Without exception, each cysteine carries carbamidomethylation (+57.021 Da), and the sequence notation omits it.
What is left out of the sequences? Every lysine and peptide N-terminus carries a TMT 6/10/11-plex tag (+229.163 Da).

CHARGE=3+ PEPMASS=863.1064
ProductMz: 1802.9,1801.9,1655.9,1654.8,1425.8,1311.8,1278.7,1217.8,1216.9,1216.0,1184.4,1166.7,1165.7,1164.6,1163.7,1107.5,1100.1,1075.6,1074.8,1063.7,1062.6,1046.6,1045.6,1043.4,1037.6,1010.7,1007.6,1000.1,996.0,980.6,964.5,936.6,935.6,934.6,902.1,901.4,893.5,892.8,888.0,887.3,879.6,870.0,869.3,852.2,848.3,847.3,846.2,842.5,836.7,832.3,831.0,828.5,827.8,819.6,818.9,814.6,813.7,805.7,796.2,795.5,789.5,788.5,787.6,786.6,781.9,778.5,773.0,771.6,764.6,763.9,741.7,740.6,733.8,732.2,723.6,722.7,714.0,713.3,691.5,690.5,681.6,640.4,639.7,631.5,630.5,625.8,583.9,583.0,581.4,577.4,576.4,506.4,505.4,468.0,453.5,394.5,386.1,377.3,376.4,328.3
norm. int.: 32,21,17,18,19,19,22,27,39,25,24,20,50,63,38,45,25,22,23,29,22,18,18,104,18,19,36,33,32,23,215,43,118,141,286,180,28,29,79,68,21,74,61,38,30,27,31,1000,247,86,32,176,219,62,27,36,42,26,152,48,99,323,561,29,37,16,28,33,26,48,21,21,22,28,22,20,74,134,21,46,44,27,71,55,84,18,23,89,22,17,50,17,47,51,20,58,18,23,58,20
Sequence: REDFQMQLM[+15.9949]TQFPNAEK (98%)
Formula: C107[13C]8H181N27[15N]2O34S2; Calculated mass: 2586.2976 Da; Protein match: Dedicator of cytokinesis protein 2 (DOCK2, Q92608); Position in protein: 1371-1387; Protein's organism: Homo sapiens; Residues whose order the peaks leave open: R1-D3, F4-Q7, L8-M9
Peak labels: 376.4 -> y1, 505.4 -> y2, 576.4 -> y3, 690.5 -> y4, 787.6 -> y5, 934.6 -> y6, 1062.6 -> y7, 1163.7 -> y8, 630.5 -> b3, 1164.6 -> b7, 713.3 -> b9^2, 827.8 -> b11^2, 901.4 -> b12^2, 506.4 -> y2 iso1, 577.4 -> y3 iso1, 691.5 -> y4 iso1, 788.5 -> y5 iso1, 1165.7 -> b7 iso1

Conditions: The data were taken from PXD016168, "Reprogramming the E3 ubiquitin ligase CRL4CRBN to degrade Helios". Biological source: Homo sapiens. Sample conditions: run type: fraction series; strain: Jurkat; material: cells; health: T-cell acute lymphoblastic leukemia cell line; time: 4 hours; tmt channels: vehicle (DMSO) x3, ALV1 1 µM, ALV2 1 µM; fraction: 15. The digest was prepared with trypsin. Recorded with CID fragmentation (instrument: Orbitrap Fusion Lumos). Expect fragment mass errors of up to 0.5 m/z.